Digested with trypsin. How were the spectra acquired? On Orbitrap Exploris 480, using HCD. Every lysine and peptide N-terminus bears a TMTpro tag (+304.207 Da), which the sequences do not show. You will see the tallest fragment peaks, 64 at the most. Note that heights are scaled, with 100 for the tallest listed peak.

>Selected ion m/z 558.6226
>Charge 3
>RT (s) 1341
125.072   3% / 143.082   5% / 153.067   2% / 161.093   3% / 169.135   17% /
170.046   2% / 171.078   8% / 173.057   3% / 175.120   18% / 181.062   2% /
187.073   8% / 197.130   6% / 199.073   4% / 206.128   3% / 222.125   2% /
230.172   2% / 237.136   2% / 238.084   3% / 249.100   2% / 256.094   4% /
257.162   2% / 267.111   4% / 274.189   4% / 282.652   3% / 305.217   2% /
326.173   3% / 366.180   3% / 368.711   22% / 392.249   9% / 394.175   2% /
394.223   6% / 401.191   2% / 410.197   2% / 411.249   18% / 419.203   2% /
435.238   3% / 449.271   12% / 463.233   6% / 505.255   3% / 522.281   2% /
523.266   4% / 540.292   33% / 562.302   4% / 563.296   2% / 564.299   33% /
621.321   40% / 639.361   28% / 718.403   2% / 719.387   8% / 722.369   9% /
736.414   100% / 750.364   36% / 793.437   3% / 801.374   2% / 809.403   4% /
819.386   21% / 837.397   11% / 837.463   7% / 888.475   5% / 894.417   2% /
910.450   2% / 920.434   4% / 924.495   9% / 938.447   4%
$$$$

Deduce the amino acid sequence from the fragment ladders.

The precursor ion (m/z 558.6226, charge 3+) has a neutral mass of 1672.846 Da.

y series, read from the C-terminus, starting from water plus a proton (19.018):
y1 175.120: +156.102 = R
y2 274.189: +99.069 = V
y3 411.249: +137.060 = H
y4 540.292: +129.043 = E
y5 639.361: +99.069 = V
y6 736.414: +97.053 = P
y7 837.463: +101.049 = T
y8 924.495: +87.032 = S
Step from the final y ion to the whole peptide (MH+): 749.36 = a gap that this step does not resolve

The b-ion series, read from the N-terminus, with a start of 1.007 (one proton):
b1 392.249: +391.242 = S with the terminal +304.21
b2 449.271: +57.022 = G
b3 564.299: +115.028 = D
b4 621.321: +57.022 = G
b5 750.364: +129.043 = E
b6 837.397: +87.033 = S
b7 938.447: +101.050 = T

The spectrum is assigned to SGDGESTPVEHVR, calculated mass 1672.834 Da.

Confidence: near certain, 99%
Peak annotations:
175.120	y1
274.189	y2
411.249	y3
206.128	y3^2
540.292	y4
639.361	y5
736.414	y6
368.711	y6^2
837.463	y7
924.495	y8
392.249	b1
449.271	b2
564.299	b3
621.321	b4
750.364	b5
837.397	b6
938.447	b7
257.162	y2-NH3
394.223	y3-NH3
522.281	y4-H2O
523.266	y4-NH3
718.403	y6-H2O
719.387	y6-NH3
819.386	b6-H2O
920.434	b7-H2O
722.369	a5
809.403	a6
910.450	a7
169.135	int. PV-CO
173.057	int. GD
187.073	int. GE
197.130	int. PV
237.136	int. HV
249.100	int. EH-H2O
267.111	int. EH
326.173	int. PVE
366.180	int. VEH
463.233	int. PVEH
562.302	int. PVEHV
305.217	intact tag